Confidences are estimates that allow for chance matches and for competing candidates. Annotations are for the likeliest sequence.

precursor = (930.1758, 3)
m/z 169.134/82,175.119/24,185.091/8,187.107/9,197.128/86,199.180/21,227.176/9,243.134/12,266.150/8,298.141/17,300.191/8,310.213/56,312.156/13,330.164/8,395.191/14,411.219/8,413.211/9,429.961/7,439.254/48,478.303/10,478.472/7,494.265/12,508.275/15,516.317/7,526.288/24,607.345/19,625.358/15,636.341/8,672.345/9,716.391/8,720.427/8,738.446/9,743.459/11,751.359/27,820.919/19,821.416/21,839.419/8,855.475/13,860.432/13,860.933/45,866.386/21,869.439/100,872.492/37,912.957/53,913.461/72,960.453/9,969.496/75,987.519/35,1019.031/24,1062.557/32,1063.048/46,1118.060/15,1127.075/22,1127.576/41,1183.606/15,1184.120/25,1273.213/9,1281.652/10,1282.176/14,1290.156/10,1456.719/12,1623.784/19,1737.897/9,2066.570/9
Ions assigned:
175.119: y_1
516.317: y_4
743.459: y_6
872.492: y_7
987.519: y_8
494.265: y_8++
672.345: y_11++
820.919: y_14++
1737.897: y_15
869.439: y_15++
912.957: y_16++
969.496: y_17++
1019.031: y_18++
1062.557: y_19++
1127.075: y_20++
1183.606: y_21++
1281.652: y_23++
227.176: b_2
855.475: y_7-NH3
1623.784: y_14-NH3
860.432: y_15-H2O++
860.933: y_15-NH3++
1118.060: y_20-H2O++
199.180: a_2
169.134: internal-PV-CO
185.091: internal-SP
187.107: internal-SV
197.128: internal-PV
243.134: internal-LE
266.150: internal-PPA
298.141: internal-PAE
300.191: internal-SVL
310.213: internal-IPV
312.156: internal-LES-H2O
330.164: internal-LES
395.191: internal-PPAE
439.254: internal-PVLE
526.288: internal-PVLES
625.358: internal-PVLESV
821.416: y_14++ isotope
913.461: y_16++ isotope
1127.576: y_20++ isotope
Peptide call: LIPVLESVLSPPAEQLDDEAREIVR
Confidence in the match: high, 99%
PTMs: none
Elemental formula: C123H206N32O41
Protein: Importin subunit beta-4 (MMYC01_200851, A0A175WGT3)
Location: 1045-1069
Species: Madurella mycetomatis
Order not fixed by the main ion series: P3-V4, P12-E14, Q15-D17, A20-R21, E22-V24

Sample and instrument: This one is from Madurella mycetomatis. Conditions of this sample: strain: MM55; material: mycelia; treatment: iron limitation; time: 7 days; medium: iron-deplete yeast nitrogen base with glucose and glutamine, pH 6.5; extract: SDS lysate, FASP tryptic digest. Enzyme used for proteolysis: trypsin. Instrument: Q Exactive, HCD.